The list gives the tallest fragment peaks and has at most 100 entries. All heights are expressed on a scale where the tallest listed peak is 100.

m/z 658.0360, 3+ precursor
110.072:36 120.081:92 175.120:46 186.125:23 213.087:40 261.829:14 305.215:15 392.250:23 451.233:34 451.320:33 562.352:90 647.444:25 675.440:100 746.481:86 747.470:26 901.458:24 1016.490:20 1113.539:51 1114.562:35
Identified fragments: 175.120 (y1), 451.233 (y3), 901.458 (y7), 1016.490 (y8), 1113.539 (y9), 392.250 (b1), 562.352 (b3), 675.440 (b4), 746.481 (b5), 647.444 (a4), 213.087 (int(PD)), 110.072 (imm(H)), 120.081 (imm(F)), 305.215 (intact tag)
Proposed sequence: [TMTpro]-SLGLALPDLAEHFER - 0.99
Modifications: a TMTpro tag on the N-terminus | Explained intensity: 84% | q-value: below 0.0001 | Neutral mass: 1971.086 Da | Residues whose order the peaks leave open: L2-G3, L9-H12, F13-E14

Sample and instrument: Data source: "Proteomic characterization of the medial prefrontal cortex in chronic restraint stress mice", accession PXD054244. Origin (species): Mus musculus. Recorded for this sample: material: medial prefrontal cortex. The proteins had been digested by trypsin. MS used: Orbitrap Fusion Lumos.